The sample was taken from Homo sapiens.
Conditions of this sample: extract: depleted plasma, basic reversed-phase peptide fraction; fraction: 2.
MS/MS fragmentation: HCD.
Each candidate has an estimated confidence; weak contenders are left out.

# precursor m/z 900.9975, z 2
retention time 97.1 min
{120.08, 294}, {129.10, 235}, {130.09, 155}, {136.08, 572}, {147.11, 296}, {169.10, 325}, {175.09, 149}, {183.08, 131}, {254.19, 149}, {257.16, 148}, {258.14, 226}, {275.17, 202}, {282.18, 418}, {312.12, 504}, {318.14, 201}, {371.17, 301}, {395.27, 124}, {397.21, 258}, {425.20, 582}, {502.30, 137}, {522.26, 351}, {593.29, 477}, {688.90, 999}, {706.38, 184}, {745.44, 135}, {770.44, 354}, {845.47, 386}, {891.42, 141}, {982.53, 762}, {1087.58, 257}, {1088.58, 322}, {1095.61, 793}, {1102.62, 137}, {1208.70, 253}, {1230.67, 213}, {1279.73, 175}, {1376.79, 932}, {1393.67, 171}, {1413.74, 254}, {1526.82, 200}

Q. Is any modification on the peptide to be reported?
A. Yes. What should be reported: cyclisation to pyroglutamate on the N-terminus.

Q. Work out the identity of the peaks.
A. 147.11 = y1 +K; 275.17 = y2 +Q; 502.30 = y4 +NL; 845.47 = y7 +TEL; 982.53 = y8 +H; 1095.61 = y9 +L; 1208.70 = y10 +I; 1279.73 = y11 +A; 1376.79 = y12 +P; 688.90 = y12 2+; 745.44 = y13 2+ +L; 183.08 = b2 +[Gln->pyro-Glu]-QA; 312.12 = b3 +E; 425.20 = b4 +L; 522.26 = b5 +P; 593.29 = b6 +A; 706.38 = b7 +I; 1413.74 = b13; 1526.82 = b14 +L; 129.10 = y1-H2O; 130.09 = y1-NH3; 257.16 = y2-H2O; 258.14 = y2-NH3; 397.21 = a4; 169.10 = internal PA; 282.18 = internal LPA; 395.27 = internal LPAI

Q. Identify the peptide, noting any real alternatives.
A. [Gln->pyro-Glu]-QAELPAILHTELNLQK, 99%

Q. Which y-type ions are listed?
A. y1, y2, y4, y7, y8, y9, y10, y11, y12 and y13.

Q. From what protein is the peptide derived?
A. Angiotensinogen (AGT, P01019), residues 389 to 404.